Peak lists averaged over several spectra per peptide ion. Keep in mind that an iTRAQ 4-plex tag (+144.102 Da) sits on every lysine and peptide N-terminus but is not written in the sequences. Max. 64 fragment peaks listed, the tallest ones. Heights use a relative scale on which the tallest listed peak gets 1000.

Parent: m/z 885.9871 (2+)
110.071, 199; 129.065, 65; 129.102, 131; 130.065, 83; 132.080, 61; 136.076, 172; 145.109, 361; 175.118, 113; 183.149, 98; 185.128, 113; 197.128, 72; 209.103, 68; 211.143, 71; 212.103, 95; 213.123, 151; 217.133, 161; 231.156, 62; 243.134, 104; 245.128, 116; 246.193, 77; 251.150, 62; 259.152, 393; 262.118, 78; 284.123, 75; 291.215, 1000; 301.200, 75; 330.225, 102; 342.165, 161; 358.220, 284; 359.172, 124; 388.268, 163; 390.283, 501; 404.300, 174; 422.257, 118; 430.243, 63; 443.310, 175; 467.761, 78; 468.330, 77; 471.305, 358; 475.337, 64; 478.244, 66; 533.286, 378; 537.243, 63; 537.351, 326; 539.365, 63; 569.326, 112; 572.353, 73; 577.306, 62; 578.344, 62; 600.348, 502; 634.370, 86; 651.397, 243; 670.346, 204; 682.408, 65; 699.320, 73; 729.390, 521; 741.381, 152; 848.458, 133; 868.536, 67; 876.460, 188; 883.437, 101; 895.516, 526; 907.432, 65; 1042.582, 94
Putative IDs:
  NVLEEFPFNFVK (confidence 0.99)
Mods: only the fixed ones
Theoretical neutral mass: 1769.9596 Da
Share of listed intensity explained: 61%
Bond coverage: 10 of 11
Stretches of unproven order: P7-F8
Peak identities:
110.071, 199 unknown; 129.065, 65 unknown; 129.102, 131 unknown; 130.065, 83 unknown; 132.080, 61 unknown; 136.076, 172 unknown; 145.109, 361 tag ion; 175.118, 113 unknown; 183.149, 98 unknown; 185.128, 113 unknown; 197.128, 72 unknown; 209.103, 68 unknown; 211.143, 71 unknown; 212.103, 95 unknown; 213.123, 151 unknown; 217.133, 161 internal FP-CO; 231.156, 62 a1; 243.134, 104 internal LE; 245.128, 116 internal FP; 246.193, 77 unknown; 251.150, 62 unknown; 259.152, 393 b1; 262.118, 78 internal FN; 284.123, 75 unknown; 291.215, 1000 y1; 301.200, 75 unknown; 330.225, 102 a2; 342.165, 161 unknown; 358.220, 284 b2; 359.172, 124 internal PFN; 388.268, 163 unknown; 390.283, 501 y2; 404.300, 174 unknown; 422.257, 118 unknown; 430.243, 63 unknown; 443.310, 175 a3; 467.761, 78 unknown; 468.330, 77 unknown; 471.305, 358 b3; 475.337, 64 unknown; 478.244, 66 unknown; 533.286, 378 unknown; 537.243, 63 unknown; 537.351, 326 y3; 539.365, 63 unknown; 569.326, 112 unknown; 572.353, 73 a4; 577.306, 62 y8-H2O++; 578.344, 62 unknown; 600.348, 502 b4; 634.370, 86 y4-NH3; 651.397, 243 y4; 670.346, 204 unknown; 682.408, 65 unknown; 699.320, 73 unknown; 729.390, 521 b5; 741.381, 152 unknown; 848.458, 133 a6; 868.536, 67 unknown; 876.460, 188 b6; 883.437, 101 unknown; 895.516, 526 y6; 907.432, 65 unknown; 1042.582, 94 y7

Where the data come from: Organism: Plasmodium falciparum. Note that fragmentation was by HCD.